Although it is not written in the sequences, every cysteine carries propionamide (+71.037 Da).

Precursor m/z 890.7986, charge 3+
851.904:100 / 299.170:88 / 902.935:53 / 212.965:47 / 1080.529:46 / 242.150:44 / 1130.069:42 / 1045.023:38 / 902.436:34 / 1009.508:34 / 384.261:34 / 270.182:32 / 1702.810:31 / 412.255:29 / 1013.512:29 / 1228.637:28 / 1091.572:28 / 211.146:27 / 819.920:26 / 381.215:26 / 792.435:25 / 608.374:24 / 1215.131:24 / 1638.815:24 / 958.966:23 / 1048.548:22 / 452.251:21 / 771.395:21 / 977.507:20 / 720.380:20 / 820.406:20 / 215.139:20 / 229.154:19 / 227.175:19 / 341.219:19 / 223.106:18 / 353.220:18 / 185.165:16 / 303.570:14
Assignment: LQGLVAATITPM(+15.99)TEHGEINFSVIGR
Posterior probability: 99%
Other contenders: none
Modifications: oxidation on M12; Theoretical neutral mass: 2669.3847 Da; Neutral mass: 2669.374 Da; Residues the ladder does not order: L1-Q2, P11-E14, G16-I18, N19-R25
Labelled peaks: {"int(TI)": 215.14, "b2": 242.15, "int(GLV)": 270.18, "b3": 299.17, "int(GLVA)": 341.22, "a4": 384.26, "b4": 412.26, "y7": 792.44, "y15^2": 851.90, "y16^2": 902.44, "y16^2 isotope": 902.94, "y17^2": 958.97, "y18-64^2": 977.51, "y18^2": 1009.51, "y19^2": 1045.02, "y20^2": 1080.53, "y10": 1091.57, "y21^2": 1130.07, "y23^2": 1215.13, "y11": 1228.64, "y15-64": 1638.82, "y15": 1702.81}

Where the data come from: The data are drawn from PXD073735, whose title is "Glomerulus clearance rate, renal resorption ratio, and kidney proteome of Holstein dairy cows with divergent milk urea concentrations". Sample: Bos taurus. The sample: strain: German Holstein; material: kidney cortex and medulla; medium: total mixed ration, 15% crude protein. Digestion of the proteins employed trypsin. The mass spectrometer was Q Exactive HF.